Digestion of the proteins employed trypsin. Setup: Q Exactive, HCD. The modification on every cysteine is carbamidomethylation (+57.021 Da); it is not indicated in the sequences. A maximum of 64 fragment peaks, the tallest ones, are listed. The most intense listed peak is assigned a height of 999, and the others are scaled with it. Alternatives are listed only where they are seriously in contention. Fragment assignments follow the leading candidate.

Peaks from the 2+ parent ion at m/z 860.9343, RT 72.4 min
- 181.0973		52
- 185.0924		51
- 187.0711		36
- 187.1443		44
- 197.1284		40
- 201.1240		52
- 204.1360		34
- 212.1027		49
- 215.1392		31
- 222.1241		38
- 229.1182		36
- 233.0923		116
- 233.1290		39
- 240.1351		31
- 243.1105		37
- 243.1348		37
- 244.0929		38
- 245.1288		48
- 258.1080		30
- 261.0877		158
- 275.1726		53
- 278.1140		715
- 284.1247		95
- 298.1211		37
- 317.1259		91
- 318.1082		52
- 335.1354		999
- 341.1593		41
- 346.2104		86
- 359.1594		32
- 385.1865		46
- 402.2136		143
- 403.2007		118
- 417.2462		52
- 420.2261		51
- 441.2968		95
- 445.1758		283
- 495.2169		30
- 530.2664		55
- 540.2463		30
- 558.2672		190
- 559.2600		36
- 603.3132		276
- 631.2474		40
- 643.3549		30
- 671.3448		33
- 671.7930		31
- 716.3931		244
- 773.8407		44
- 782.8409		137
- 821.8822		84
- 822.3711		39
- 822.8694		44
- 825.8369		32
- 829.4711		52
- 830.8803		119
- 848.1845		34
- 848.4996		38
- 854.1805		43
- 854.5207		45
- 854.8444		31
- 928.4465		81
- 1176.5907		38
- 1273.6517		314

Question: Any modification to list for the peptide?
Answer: No modification to report.

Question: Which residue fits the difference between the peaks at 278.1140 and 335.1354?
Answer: The step is 57.0214; glycine (G) has residue mass 57.0215 and matches it.

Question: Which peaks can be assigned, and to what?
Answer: [(204.1360, "y2"), (275.1726, "y3"), (346.2104, "y4"), (417.2462, "y5"), (603.3132, "y7"), (716.3931, "y8"), (829.4711, "y9"), (1176.5907, "y12"), (1273.6517, "y13"), (278.1140, "b2"), (335.1354, "b3"), (261.0877, "b2-NH3"), (317.1259, "b3-H2O"), (318.1082, "b3-NH3"), (185.0924, "int PS"), (187.0711, "int GE"), (215.1392, "int EI-CO"), (243.1348, "int EI"), (258.1080, "int GEA"), (445.1758, "int PSME"), (671.3448, "int PSMEIL")]

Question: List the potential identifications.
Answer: YNGIPSMEILGEAAAGK
Est. probability: 0.99

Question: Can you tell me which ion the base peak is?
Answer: What appears at m/z 335.1354 is b3, namely the first 3 residues (YNG), charge 1+.

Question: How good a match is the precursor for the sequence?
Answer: The theoretical m/z is 860.9324, which gives an error of +2.3 ppm.

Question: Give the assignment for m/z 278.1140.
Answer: m/z: 278.1140 | Ion: b2 | Description: the first 2 residues (YN), charge 1+